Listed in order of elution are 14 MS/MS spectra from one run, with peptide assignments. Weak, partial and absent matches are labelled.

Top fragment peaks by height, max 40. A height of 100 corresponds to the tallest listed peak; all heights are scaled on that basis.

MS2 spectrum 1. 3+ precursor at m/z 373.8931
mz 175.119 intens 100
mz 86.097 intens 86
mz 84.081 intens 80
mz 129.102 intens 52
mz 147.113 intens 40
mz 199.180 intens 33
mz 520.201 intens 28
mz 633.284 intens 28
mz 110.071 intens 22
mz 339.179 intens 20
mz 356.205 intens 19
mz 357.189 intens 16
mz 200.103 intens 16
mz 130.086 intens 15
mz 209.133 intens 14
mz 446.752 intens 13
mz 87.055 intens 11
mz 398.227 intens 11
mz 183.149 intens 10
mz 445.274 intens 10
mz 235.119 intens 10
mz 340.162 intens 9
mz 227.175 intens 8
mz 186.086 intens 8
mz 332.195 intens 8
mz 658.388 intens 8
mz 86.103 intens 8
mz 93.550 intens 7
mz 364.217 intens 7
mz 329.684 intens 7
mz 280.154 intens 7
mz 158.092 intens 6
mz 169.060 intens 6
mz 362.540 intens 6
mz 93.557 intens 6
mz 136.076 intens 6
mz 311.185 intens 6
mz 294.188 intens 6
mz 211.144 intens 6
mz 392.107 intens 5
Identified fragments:
ion	m/z
y1 +K	147.113
y3 +NA	332.195
y4 +L	445.274
y6 +NV	658.388
y7(2+) +H	398.227
y8(2+) +P	446.752
y1-H2O	129.102
y1-NH3	130.086
b2-NH3	211.144
b5-NH3(2+)	280.154
b6-NH3(2+)	329.684
imm. K-NH3	84.081
imm. L/I	86.097
imm. N	87.055
imm. H	110.071
Proposed peptide: KVPHNVLNAK
Confidence in the match: 99%
Competing matches: none
Formula: C50H86N16O13
Bonds covered: 6 of 9
Observed mass: 1118.657 Da

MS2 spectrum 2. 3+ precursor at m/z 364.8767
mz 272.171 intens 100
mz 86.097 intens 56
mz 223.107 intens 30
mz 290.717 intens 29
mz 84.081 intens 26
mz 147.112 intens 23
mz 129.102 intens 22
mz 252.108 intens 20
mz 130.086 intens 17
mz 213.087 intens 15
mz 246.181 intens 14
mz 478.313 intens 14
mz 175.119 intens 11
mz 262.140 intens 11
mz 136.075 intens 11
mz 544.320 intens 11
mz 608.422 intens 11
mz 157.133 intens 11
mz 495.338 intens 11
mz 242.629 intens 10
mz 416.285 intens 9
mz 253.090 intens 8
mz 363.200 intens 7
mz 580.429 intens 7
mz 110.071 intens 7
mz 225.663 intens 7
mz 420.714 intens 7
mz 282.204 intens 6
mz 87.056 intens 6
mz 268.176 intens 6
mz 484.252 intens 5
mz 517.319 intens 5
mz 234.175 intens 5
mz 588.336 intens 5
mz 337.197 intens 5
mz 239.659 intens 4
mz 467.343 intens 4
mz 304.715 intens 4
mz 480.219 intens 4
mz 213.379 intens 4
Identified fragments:
ion	m/z
y1 +K	147.112
y2 +V	246.181
y4 +GI	416.285
b3 +GGH	252.108
y1-H2O	129.102
y1-NH3	130.086
a2	87.056
imm. K-NH3	84.081
imm. L/I	86.097
imm. H	110.071
Proposed peptide: GGHIPNTGIVK
Confidence in the match: 90%
Competing matches: none
Formula: C48H81N15O14
Bonds covered: 4 of 10
Observed mass: 1091.608 Da

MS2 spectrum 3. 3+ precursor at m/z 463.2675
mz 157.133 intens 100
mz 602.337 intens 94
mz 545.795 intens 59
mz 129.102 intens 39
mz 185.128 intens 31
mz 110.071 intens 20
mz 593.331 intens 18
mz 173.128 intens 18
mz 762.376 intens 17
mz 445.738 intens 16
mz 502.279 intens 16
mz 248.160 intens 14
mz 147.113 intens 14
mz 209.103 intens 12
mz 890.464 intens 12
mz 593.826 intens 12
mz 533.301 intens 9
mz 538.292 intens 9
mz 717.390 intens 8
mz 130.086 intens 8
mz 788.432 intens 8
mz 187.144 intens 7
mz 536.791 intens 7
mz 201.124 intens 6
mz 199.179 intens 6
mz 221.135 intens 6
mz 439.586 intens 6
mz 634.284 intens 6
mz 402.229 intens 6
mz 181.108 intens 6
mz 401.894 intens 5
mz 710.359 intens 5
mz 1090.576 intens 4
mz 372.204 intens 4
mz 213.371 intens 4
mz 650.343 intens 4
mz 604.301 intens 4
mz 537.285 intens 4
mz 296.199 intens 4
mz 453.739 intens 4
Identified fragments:
ion	m/z
y1 +K	147.113
y2 +T	248.160
y4 +RE	533.301
y6 +ND	762.376
y7 +K	890.464
y7(2+)	445.738
y8(2+) +L	502.279
y9 +S	1090.576
y9(2+)	545.795
y10(2+) +I	602.337
y10(3+)	401.894
y11(3+) +I	439.586
b2 +AI	185.128
y1-H2O	129.102
y1-NH3	130.086
y9-H2O(2+)	536.791
y9-NH3(2+)	537.285
y10-H2O(2+)	593.331
y10-NH3(2+)	593.826
a2	157.133
int(IS-CO)	173.128
int(IS)	201.124
y10(3+) iso1	402.229
Proposed peptide: AIISLKNDRETK
Confidence in the match: 99%
Competing matches: none
Formula: C59H106N18O20
Bonds covered: 9 of 11
Observed mass: 1386.781 Da

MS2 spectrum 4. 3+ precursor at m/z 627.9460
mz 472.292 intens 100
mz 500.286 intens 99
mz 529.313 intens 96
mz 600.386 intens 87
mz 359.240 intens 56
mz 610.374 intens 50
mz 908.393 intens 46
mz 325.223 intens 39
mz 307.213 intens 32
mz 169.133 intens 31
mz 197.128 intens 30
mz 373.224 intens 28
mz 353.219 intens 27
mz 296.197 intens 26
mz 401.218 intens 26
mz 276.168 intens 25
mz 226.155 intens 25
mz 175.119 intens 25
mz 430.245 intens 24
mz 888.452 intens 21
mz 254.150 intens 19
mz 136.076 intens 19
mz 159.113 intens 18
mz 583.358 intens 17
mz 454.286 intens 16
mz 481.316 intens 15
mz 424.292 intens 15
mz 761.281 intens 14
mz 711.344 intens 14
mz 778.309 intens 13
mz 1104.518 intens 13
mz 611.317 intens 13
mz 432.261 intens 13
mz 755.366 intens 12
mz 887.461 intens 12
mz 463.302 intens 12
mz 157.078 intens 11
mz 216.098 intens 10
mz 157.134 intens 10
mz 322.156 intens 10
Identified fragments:
ion	m/z
y9	908.393
y11 +PV	1104.518
b6	778.309
b6-NH3	761.281
a2	322.156
imm. Y	136.076
Proposed peptide: WYGENQPVGDNTTSEGK
Confidence in the match: 60%
Competing matches: none
Observed mass: 1880.816 Da

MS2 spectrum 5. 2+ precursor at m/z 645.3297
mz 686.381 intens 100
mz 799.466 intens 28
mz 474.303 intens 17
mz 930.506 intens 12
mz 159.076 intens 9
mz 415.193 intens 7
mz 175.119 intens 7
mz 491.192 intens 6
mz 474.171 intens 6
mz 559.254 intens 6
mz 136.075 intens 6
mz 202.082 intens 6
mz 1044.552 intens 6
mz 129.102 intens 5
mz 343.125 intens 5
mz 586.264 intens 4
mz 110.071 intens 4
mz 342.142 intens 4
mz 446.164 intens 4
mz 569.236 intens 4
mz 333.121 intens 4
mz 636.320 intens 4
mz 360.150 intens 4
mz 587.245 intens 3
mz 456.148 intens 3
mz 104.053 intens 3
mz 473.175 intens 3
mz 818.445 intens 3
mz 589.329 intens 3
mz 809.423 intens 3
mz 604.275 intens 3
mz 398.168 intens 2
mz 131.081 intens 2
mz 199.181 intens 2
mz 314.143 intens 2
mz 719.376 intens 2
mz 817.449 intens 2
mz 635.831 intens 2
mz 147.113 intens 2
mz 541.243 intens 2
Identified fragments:
ion	m/z
y1 +R	175.119
y4 +TVV	474.303
y5 +D	589.329
y6 +P	686.381
y7 +L	799.466
y8 +M	930.506
y9 +N	1044.552
b2 +TG	159.076
b4 +SN	360.150
b5 +M	491.192
b6 +L	604.275
b4-H2O	342.142
b4-NH3	343.125
b6-H2O	586.264
b6-NH3	587.245
a2	131.081
precursor-H2O(2+)	636.320
int(SN)	202.082
int(SNM)	333.121
imm. M	104.053
Proposed peptide: TGSNMLPDTVVR
Confidence in the match: 99%
Competing matches: none
Formula: C53H92N16O19S
Bonds covered: 8 of 11
Observed mass: 1288.645 Da

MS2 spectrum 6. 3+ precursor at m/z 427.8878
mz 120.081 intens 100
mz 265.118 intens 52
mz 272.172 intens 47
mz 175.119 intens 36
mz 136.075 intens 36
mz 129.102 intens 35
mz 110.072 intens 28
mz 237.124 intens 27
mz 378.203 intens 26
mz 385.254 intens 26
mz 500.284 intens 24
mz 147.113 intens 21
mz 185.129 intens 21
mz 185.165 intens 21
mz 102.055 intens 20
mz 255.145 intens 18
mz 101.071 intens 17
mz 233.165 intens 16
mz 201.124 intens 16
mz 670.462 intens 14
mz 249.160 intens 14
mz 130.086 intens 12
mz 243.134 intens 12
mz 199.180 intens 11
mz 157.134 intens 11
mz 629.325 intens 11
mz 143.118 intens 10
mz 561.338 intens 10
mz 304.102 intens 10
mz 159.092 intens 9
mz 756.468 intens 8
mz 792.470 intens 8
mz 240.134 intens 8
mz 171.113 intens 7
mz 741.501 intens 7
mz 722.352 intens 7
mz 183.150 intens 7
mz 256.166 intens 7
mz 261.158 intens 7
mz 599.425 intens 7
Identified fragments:
ion	m/z
y1 +R	175.119
y2 +P	272.172
y3 +L	385.254
y4 +D	500.284
y5 +E	629.325
b2 +TY	265.118
b3 +I	378.203
y2-NH3	255.145
a2	237.124
int(IF-CO)	233.165
int(IF)	261.158
imm. Q	101.071
imm. E	102.055
imm. F	120.081
imm. Y	136.075
Proposed peptide: TYIFQEDLPR
Confidence in the match: 99%
Competing matches: none
Formula: C59H88N14O18
Bonds covered: 7 of 9
Observed mass: 1280.642 Da

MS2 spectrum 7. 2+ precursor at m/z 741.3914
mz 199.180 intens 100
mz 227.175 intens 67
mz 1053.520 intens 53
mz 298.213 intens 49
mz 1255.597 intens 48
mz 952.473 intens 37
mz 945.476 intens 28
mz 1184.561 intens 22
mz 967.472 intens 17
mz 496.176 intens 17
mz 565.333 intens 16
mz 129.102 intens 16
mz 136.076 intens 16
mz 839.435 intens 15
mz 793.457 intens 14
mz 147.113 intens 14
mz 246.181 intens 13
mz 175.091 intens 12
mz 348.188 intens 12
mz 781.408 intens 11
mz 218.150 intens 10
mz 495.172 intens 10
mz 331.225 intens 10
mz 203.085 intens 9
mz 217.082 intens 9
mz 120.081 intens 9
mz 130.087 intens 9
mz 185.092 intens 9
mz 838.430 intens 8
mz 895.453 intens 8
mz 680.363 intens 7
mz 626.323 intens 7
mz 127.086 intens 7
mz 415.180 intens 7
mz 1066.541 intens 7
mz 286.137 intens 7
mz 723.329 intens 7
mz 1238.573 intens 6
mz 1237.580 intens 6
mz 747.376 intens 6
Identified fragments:
ion	m/z
y1 +K	147.113
y2 +A	218.150
y5 +SFL	565.333
y6 +D	680.363
y7 +T	781.408
y8 +N	895.453
y9 +G	952.473
y10 +T	1053.520
y11 +M	1184.561
y12 +A	1255.597
b2 +LI	227.175
b3 +A	298.213
y1-H2O	129.102
y1-NH3	130.087
y12-H2O	1237.580
y12-NH3	1238.573
a2	199.180
int(AM-CO)	175.091
int(AM)	203.085
int(TD)	217.082
imm. F	120.081
Proposed peptide: LIAMTGNTDSFLAK
Confidence in the match: 90%
Competing matches: none
Formula: C65H108N16O21S
Bonds covered: 10 of 13
Observed mass: 1480.768 Da

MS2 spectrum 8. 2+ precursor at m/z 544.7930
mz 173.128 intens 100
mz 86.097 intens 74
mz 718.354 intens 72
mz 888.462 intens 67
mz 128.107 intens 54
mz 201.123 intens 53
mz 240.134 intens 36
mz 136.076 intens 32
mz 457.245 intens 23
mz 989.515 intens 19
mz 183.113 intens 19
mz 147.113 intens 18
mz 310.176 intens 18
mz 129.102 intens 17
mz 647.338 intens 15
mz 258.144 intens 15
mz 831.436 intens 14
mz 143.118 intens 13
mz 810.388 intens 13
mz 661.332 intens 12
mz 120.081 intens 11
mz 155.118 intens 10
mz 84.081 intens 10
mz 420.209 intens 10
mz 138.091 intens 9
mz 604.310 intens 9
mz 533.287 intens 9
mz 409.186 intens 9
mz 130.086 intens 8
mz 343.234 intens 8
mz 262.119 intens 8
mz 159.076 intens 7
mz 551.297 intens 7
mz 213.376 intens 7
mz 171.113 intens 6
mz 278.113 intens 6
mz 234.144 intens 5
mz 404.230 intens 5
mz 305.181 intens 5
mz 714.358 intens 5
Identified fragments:
ion	m/z
y1 +K	147.113
y2 +Y	310.176
y3 +F	457.245
y4 +F	604.310
y5 +G	661.332
y6 +G	718.354
y7 +L	831.436
y8 +G	888.462
y9 +T	989.515
b2 +VT	201.123
b3 +G	258.144
y1-H2O	129.102
y1-NH3	130.086
b2-H2O	183.113
b3-H2O	240.134
a2	173.128
int(GL-CO)	143.118
int(TG)	159.076
int(GL)	171.113
int(GGF)	262.119
int(GGFF)	409.186
imm. K-NH3	84.081
imm. L/I	86.097
imm. F	120.081
imm. Y	136.076
Proposed peptide: VTGLGGFFYK
Confidence in the match: 99%
Competing matches: none
Formula: C54H77N11O13
Bonds covered: 9 of 9
Observed mass: 1087.571 Da

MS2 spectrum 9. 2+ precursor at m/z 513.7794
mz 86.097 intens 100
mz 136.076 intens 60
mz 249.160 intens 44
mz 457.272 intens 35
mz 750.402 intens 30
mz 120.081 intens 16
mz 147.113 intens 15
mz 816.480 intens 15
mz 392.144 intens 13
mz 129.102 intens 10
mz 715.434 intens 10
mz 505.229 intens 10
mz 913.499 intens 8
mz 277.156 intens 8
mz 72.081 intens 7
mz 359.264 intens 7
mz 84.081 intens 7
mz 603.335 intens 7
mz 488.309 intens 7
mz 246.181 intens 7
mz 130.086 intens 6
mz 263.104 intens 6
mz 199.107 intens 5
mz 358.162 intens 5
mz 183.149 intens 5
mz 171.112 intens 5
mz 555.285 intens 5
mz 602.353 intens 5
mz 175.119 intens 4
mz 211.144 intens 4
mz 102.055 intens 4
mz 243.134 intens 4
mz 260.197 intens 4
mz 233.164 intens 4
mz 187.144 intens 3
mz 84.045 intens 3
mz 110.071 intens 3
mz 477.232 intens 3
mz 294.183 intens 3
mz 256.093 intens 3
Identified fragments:
ion	m/z
y1 +K	147.113
y2 +V	246.181
y3 +L	359.264
y4 +E	488.309
y5 +D	603.335
y6 +F	750.402
b2 +LY	277.156
y1-H2O	129.102
y1-NH3	130.086
a2	249.160
int(EL)	243.134
int(FD)	263.104
int(DEL)	358.162
int(FDE)	392.144
int(FDEL)	505.229
imm. V	72.081
imm. E-H2O	84.045
imm. K-NH3	84.081
imm. L/I	86.097
imm. E	102.055
imm. F	120.081
imm. Y	136.076
Proposed peptide: LYFDELVK
Confidence in the match: 99%
Competing matches: none
Formula: C50H75N9O14
Bonds covered: 6 of 7
Observed mass: 1025.544 Da

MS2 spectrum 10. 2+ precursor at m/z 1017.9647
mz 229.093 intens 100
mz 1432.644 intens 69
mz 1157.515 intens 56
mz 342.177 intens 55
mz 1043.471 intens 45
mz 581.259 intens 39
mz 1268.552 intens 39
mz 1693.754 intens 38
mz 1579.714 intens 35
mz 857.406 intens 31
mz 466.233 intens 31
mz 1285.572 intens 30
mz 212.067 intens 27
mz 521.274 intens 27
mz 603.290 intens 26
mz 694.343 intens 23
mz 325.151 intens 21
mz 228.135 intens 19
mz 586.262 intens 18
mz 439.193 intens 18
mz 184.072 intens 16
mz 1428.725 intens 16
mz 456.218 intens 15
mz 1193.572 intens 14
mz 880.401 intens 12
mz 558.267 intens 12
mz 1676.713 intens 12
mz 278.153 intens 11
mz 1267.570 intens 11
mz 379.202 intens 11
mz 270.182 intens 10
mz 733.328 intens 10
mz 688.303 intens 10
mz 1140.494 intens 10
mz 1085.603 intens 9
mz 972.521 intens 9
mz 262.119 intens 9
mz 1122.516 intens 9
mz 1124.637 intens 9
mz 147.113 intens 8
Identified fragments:
ion	m/z
y1 +K	147.113
y2 +M	278.153
y3 +T	379.202
y4 +S	466.233
y5 +D	581.259
y6 +I	694.343
y7 +Y	857.406
y9 +GE	1043.471
y10 +N	1157.515
y11 +Q	1285.572
y12 +F	1432.644
y13 +F	1579.714
y14 +N	1693.754
b2 +NN	229.093
b3 +L	342.177
b4 +N	456.218
b5 +F	603.290
y10-NH3	1140.494
y11-H2O	1267.570
y11-NH3	1268.552
y14-NH3	1676.713
b2-NH3	212.067
b3-NH3	325.151
b4-NH3	439.193
b5-NH3	586.262
b6-NH3	733.328
int(NL)	228.135
int(NF)	262.119
Proposed peptide: NNLNFFQNGEYIDSTMK
Confidence in the match: 99%
Competing matches: none
Formula: C89H131N23O30S
Bonds covered: 14 of 16
Observed mass: 2033.915 Da

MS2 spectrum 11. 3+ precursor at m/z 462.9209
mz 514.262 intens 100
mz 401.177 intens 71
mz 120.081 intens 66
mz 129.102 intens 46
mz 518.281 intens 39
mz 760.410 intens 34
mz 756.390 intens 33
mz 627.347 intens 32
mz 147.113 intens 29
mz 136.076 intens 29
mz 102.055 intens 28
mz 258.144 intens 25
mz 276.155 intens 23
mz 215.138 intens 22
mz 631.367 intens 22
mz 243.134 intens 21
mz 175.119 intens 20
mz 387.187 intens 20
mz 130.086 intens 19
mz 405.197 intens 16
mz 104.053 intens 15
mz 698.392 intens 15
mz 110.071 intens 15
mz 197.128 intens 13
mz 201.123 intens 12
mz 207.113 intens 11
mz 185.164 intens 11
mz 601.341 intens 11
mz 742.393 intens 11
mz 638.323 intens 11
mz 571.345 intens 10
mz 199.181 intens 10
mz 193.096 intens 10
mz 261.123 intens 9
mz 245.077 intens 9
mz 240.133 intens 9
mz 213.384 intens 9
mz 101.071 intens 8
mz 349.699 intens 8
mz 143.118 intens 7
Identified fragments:
ion	m/z
y1 +K	147.113
y2 +E	276.155
y3 +E	405.197
y4 +L	518.281
y5 +I	631.367
y6 +E	760.410
b3 +RED	401.177
b4 +I	514.262
b5 +L	627.347
b6 +E	756.390
y1-H2O	129.102
y1-NH3	130.086
y2-H2O	258.144
y3-H2O	387.187
y6-H2O	742.393
int(LE-CO)	215.138
int(LE)	243.134
int(ED)	245.077
imm. E	102.055
Proposed peptide: REDILEILEEK
Confidence in the match: 99%
Competing matches: none
Formula: C60H103N15O22
Bonds covered: 8 of 10
Observed mass: 1385.741 Da

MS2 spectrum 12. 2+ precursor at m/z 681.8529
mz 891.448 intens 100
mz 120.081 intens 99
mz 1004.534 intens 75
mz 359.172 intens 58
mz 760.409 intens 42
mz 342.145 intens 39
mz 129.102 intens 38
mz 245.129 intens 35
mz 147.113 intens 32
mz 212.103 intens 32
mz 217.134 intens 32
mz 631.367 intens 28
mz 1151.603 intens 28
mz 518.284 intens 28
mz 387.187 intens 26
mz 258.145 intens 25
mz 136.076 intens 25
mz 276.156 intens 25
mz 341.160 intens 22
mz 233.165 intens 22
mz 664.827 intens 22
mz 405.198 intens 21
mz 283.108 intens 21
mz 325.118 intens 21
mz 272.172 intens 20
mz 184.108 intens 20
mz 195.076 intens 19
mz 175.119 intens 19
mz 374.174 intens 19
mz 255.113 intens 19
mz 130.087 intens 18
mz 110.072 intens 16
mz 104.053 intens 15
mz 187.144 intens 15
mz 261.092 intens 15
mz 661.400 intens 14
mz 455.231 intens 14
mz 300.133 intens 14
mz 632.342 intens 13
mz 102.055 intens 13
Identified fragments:
ion	m/z
y1 +K	147.113
y2 +E	276.156
y3 +E	405.198
y4 +L	518.284
y5 +L	631.367
y6 +E	760.409
y7 +M	891.448
y8 +L	1004.534
y9 +F	1151.603
b2 +NP	212.103
b3 +F	359.172
y1-H2O	129.102
y1-NH3	130.087
y2-H2O	258.145
y3-H2O	387.187
b2-NH3	195.076
b3-H2O	341.160
b3-NH3	342.145
b4-NH3	455.231
a2	184.108
int(PF-CO)	217.134
int(PF)	245.129
int(ME)	261.092
int(LME)	374.174
imm. E	102.055
imm. M	104.053
imm. F	120.081
Proposed peptide: NPFLMELLEEK
Confidence in the match: 99%
Competing matches: none
Formula: C62H99N13O19S
Bonds covered: 9 of 10
Observed mass: 1361.691 Da

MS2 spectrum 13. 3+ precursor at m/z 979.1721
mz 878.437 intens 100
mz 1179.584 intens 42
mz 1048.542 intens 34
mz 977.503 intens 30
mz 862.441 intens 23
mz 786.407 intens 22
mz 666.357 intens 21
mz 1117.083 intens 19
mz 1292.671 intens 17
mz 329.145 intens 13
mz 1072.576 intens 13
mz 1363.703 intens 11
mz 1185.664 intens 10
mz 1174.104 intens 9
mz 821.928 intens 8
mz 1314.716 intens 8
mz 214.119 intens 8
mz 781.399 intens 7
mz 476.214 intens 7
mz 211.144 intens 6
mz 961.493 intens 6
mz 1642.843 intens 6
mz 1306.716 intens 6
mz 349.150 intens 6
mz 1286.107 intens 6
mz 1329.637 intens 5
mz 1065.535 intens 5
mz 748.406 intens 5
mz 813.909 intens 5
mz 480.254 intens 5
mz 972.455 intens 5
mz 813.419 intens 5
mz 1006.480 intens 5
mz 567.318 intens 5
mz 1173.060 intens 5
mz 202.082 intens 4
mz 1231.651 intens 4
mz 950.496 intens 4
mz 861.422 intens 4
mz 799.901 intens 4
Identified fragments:
ion	m/z
y6	666.357
y10	950.496
y11 +D	1065.535
y13 +LK	1306.716
y22(2+)	1117.083
y23(2+) +N	1174.104
b2 +NV	214.119
b3 +D	329.145
b4 +F	476.214
y9-NH3	862.441
Proposed peptide: NVDFINPDDVQTATVLKDAAAASIYGAR
Confidence in the match: 90%
Competing matches: none
Formula: C128H203N35O44
Bonds covered: 9 of 27
Observed mass: 2934.494 Da

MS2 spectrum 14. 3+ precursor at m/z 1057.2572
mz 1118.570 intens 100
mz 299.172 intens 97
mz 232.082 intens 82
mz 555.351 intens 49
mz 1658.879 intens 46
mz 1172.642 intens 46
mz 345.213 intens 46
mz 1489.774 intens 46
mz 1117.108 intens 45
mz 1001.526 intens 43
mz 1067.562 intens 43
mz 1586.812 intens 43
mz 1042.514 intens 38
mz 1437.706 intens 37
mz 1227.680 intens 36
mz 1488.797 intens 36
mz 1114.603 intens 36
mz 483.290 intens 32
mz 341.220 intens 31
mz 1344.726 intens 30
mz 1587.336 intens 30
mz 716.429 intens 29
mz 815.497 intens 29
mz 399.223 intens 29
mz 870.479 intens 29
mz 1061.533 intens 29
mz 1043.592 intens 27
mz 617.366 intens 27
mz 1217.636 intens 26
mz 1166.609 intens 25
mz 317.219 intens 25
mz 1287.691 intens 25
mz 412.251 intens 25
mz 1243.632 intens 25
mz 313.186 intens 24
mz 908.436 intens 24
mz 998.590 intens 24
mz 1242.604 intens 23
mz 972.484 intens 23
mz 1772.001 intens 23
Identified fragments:
ion	m/z
y3 +VAK	317.219
y8	870.479
y9 +K	998.590
y13	1488.797
y15 +AV	1658.879
y16 +I	1772.001
y20(2+)	1067.562
y21(2+) +V	1117.108
y24(2+) +NQV	1287.691
b3 +AVQ	299.172
b4 +I	412.251
b5 +A	483.290
int(QIA)	313.186
int(VQI)	341.220
Proposed peptide: AVQIALNQVVGAYAIAVFDVEKPDEIVVAK
Confidence in the match: 90%
Competing matches: none
Formula: C146H237N35O43
Bonds covered: 12 of 29
Observed mass: 3168.750 Da

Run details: Sample origin: Maribacter sp. MAR_2009_72. Cells pelleted, bead-beating lysis, short SDS-PAGE run, in-gel trypsin digestion, C18 desalting; EASY-nLC 1200 with self-packed C18 column, 85 min gradient, Q Exactive HF data-dependent top 15 acquisition, label-free quantification. Recorded for this sample: strain: MAR_2009_72 (DSM 29384); material: cells; medium: HaHa_100V with 0.3 g/L casamino acids; treatment: galactose; dose: 2 g/L; time: harvest at OD600 0.25. The enzyme used for digestion was trypsin. Fragmentation was carried out by HCD, with Q Exactive HF as the instrument.